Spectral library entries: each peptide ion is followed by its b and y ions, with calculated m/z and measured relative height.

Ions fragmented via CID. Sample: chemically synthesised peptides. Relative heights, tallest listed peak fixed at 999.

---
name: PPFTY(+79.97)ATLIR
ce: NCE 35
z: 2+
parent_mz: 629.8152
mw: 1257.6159
productMz: [288.203, 342.181, 401.287, 443.229, 459.228, 502.335, 532.762, 573.372, 581.289, 686.259, 757.296, 816.402, 858.343, 917.449, 971.427, 1064.518, 1084.511, 1161.570]
i: [70, 40, 60, 10, 30, 40, 170, 90, 999, 20, 30, 120, 20, 240, 60, 140, 90, 110]
assignment: ["y2", "b3", "y3", "b4", "y7^2+", "y4", "y8^2+", "y5", "y9^2+", "b5", "b6", "y6", "b7", "y7", "b8", "y8", "b9", "y9"]

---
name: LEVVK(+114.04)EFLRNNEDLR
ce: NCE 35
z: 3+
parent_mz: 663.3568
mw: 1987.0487
productMz: [243.134, 288.203, 342.202, 380.683, 403.230, 406.729, 441.271, 458.733, 480.263, 515.275, 532.273, 536.805, 588.810, 614.856, 646.315, 653.331, 671.878, 683.409, 728.899, 760.358, 774.400, 793.420, 812.451, 823.934, 850.934, 873.468, 907.476, 916.460, 937.990, 959.520, 1072.604, 1228.705]
i: [310, 549, 170, 10, 40, 10, 100, 140, 10, 110, 80, 10, 200, 70, 170, 190, 20, 70, 70, 80, 370, 110, 60, 519, 839, 999, 30, 10, 120, 40, 60, 10]
assignment: ["b2", "y2", "b3", "y6^2+", "y3", "b6^2+", "b4", "y7^2+", "b7^2+", "y8^2+", "y4", "b8^2+", "y9^2+", "b9^2+", "y5", "y10^2+", "b10^2+", "b5", "b11^2+", "y6", "y11^2+", "b12^2+", "b6", "y12^2+", "b13^2+", "y13^2+", "b14^2+", "y7", "y14^2+", "b7", "b8", "b9"]

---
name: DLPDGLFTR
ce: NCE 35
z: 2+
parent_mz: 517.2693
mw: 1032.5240
productMz: [229.118, 403.214, 423.235, 593.341, 611.304, 708.367, 805.420]
i: [60, 999, 30, 20, 20, 10, 270]
assignment: ["b2", "y7^2+", "y3", "y5", "b6", "y6", "y7"]

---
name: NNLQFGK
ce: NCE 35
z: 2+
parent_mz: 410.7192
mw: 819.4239
productMz: [147.113, 204.134, 229.093, 296.676, 342.177, 351.203, 353.698, 470.236, 479.261, 592.345, 617.304, 674.326, 706.388]
i: [29, 162, 500, 29, 367, 426, 103, 118, 573, 999, 88, 29, 88]
assignment: ["y1", "y2", "b2", "y5^2+", "b3", "y3", "y6^2+", "b4", "y4", "y5", "b5", "b6", "y6"]

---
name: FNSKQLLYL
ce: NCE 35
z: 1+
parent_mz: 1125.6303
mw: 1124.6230
productMz: [477.246, 605.304, 649.392, 718.388, 777.487, 831.472, 864.519, 994.536]
i: [20, 120, 20, 200, 30, 749, 50, 999]
assignment: ["b4", "b5", "y5", "b6", "y6", "b7", "y7", "b8"]

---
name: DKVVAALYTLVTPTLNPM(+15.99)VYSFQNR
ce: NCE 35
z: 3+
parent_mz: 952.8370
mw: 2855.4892
productMz: [282.648, 289.162, 407.696, 417.220, 430.747, 442.266, 481.271, 513.303, 530.748, 537.813, 564.289, 579.274, 584.340, 587.348, 636.296, 637.871, 651.321, 686.398, 692.838, 697.424, 736.922, 743.361, 791.888, 793.464, 814.384, 842.412, 850.485, 860.488, 891.946, 899.011, 913.453, 961.535, 972.529, 999.012, 1022.063, 1060.488, 1074.619, 1080.543, 1103.595, 1137.085, 1147.111, 1157.541, 1172.604, 1173.688, 1220.645, 1257.657, 1271.584, 1274.735, 1284.675, 1307.191, 1341.696, 1384.668, 1472.836, 1485.715, 1582.768, 1585.920, 1683.816, 1699.963]
i: [10, 10, 10, 50, 10, 30, 10, 30, 20, 30, 80, 539, 60, 40, 110, 50, 230, 30, 40, 110, 50, 40, 739, 340, 370, 999, 140, 170, 140, 80, 210, 50, 50, 30, 50, 70, 180, 110, 90, 40, 20, 649, 50, 360, 50, 40, 260, 340, 50, 30, 20, 30, 30, 20, 90, 50, 50, 110]
assignment: ["y4^2+", "y2", "y6^2+", "y3", "b8^2+", "b4", "b9^2+", "b5", "y8^2+", "b10^2+", "y4", "y9^2+", "b6", "b11^2+", "y10^2+", "b12^2+", "y5", "b13^2+", "y11^2+", "b7", "b14^2+", "y12^2+", "y13^2+", "b15^2+", "y6", "y14^2+", "b16^2+", "b8", "y15^2+", "b17^2+", "y7", "b9", "b18^2+", "y17^2+", "b19^2+", "y8", "b10", "y18^2+", "b20^2+", "y19^2+", "b21^2+", "y9", "y20^2+", "b11", "b22^2+", "y22^2+", "y10", "b12", "b23^2+", "y23^2+", "b24^2+", "y11", "b14", "y12", "y13", "b15", "y14", "b16"]

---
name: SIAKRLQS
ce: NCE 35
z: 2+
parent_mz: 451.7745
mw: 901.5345
productMz: [201.123, 234.108, 272.160, 316.198, 347.193, 351.716, 399.253, 408.259, 503.294, 556.357, 631.389, 669.441, 702.426]
i: [270, 20, 50, 40, 20, 999, 140, 360, 190, 50, 230, 60, 839]
assignment: ["b2", "y2", "b3", "y5^2+", "y3", "y6^2+", "b7^2+", "y7^2+", "y4", "b5", "y5", "b6", "y6"]

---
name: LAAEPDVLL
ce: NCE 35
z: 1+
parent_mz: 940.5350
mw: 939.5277
productMz: [482.261, 556.334, 597.288, 685.377, 696.356, 756.414, 809.440, 827.451]
i: [10, 400, 50, 50, 509, 80, 999, 70]
assignment: ["b5", "y5", "b6", "y6", "b7", "y7", "b8", "y8"]

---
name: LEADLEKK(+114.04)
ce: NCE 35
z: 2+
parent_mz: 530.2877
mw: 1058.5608
productMz: [243.134, 261.156, 314.171, 316.192, 389.251, 400.213, 409.224, 429.198, 473.746, 518.293, 542.282, 631.377, 671.325, 746.404, 799.420, 817.441, 946.484]
i: [400, 100, 80, 30, 120, 30, 50, 110, 360, 230, 50, 210, 70, 250, 90, 999, 50]
assignment: ["b2", "y1", "b3", "y4^2+", "y2", "b7^2+", "y6^2+", "b4", "y7^2+", "y3", "b5", "y4", "b6", "y5", "b7", "y6", "y7"]

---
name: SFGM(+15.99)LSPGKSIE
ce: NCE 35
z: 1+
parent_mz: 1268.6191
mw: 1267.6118
productMz: [476.271, 533.293, 552.249, 630.346, 639.281, 717.378, 736.333, 793.355, 830.462, 921.450, 977.497, 1008.482, 1034.519, 1121.566, 1181.587]
i: [30, 20, 20, 999, 70, 230, 10, 30, 60, 130, 40, 200, 160, 519, 20]
assignment: ["y4", "y5", "b5", "y6", "b6", "y7", "b7", "b8", "y8", "b9", "y9", "b10", "y10", "b11", "y11"]

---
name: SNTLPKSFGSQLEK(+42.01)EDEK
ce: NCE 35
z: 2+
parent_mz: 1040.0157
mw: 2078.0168
productMz: [303.130, 391.182, 416.214, 520.225, 690.330, 695.354, 728.394, 783.886, 819.373, 832.412, 844.928, 875.462, 888.954, 902.442, 932.457, 939.478, 966.963, 996.500, 1019.516, 1060.516, 1147.574, 1204.569, 1260.658, 1351.638, 1389.701, 1438.670, 1559.806, 1566.765, 1663.817, 1688.849, 1803.876]
i: [20, 50, 30, 60, 150, 10, 50, 20, 100, 999, 50, 70, 120, 10, 100, 110, 40, 50, 20, 20, 90, 260, 30, 170, 180, 300, 50, 30, 440, 40, 150]
assignment: ["b3", "y3", "b4", "y4", "y5", "b13^2+", "b7", "y13^2+", "y6", "y14^2+", "b15^2+", "b8", "y15^2+", "b16^2+", "y7", "y16^2+", "b17^2+", "y17^2+", "b10", "y8", "b11", "y10", "b12", "y11", "b13", "y12", "b14", "y13", "y14", "b15", "b16"]

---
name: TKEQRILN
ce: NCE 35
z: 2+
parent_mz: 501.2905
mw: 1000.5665
productMz: [230.150, 244.129, 246.145, 359.193, 378.722, 386.719, 435.264, 450.767, 487.251, 515.330, 643.352, 756.436, 772.431, 869.520]
i: [149, 42, 42, 138, 128, 11, 999, 287, 159, 74, 372, 213, 797, 128]
assignment: ["b2", "b4^2+", "y2", "b3", "b6^2+", "y6^2+", "b7^2+", "y7^2+", "b4", "y4", "b5", "b6", "y6", "b7"]